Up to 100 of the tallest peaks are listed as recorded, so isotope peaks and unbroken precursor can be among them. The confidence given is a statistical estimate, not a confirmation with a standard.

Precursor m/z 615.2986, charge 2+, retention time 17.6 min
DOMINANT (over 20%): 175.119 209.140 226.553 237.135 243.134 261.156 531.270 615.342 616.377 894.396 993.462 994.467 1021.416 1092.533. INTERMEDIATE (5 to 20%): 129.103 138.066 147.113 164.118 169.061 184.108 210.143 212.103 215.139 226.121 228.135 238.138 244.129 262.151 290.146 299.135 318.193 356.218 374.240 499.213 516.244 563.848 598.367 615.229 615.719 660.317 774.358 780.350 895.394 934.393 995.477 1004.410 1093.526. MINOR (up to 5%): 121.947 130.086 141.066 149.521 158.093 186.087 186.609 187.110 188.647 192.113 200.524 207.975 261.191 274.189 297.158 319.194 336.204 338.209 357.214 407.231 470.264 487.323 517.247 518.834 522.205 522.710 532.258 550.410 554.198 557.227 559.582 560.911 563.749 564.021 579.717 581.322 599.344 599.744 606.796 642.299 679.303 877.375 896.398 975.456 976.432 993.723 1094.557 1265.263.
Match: HVVNTYPEDR
Chance of being right: 99%
Alternatives: n/a
Modified residues: none | Bond coverage: 8 of 9 | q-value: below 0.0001 | Source protein: Ribosomal RNA small subunit methyltransferase H (rsmH, H9UF14) | Precursor neutral mass: 1228.583 Da
Explained peaks:
y8 993.462
a2 209.140
b2 237.135
y8 isotope 994.467
y1 175.119
y7 894.396
y9 1092.533
b3-H2O 318.193
y9 isotope 1093.526
y4 516.244
y8 2nd isotope 995.477
y7 isotope 895.394
a2 isotope 210.143
y2 290.146
y4-NH3 499.213
y6 780.350
b2 isotope 238.138
y8-NH3 976.432
y1-NH3 158.093
y7-NH3 877.375
y5 679.303
y4 isotope 517.247
b3 336.204
b3-H2O isotope 319.194
y8-H2O 975.456
y7 2nd isotope 896.398

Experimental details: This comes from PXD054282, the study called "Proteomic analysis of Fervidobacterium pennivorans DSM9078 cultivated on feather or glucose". Sample species: Fervidobacterium pennivorans DSM 9078. The study asks which enzymes the thermophilic anaerobe Fervidobacterium pennivorans DSM 9078 uses to degrade chicken feather keratin. Cells were grown with feather or glucose as the sole carbon source, and both the cellular proteome and the exoproteome were analysed by label-free shotgun proteomics. Conditions of this sample: strain: DSM 9078; genome: CP003260. The digest was prepared with trypsin. Source instrument: Orbitrap Exploris 480.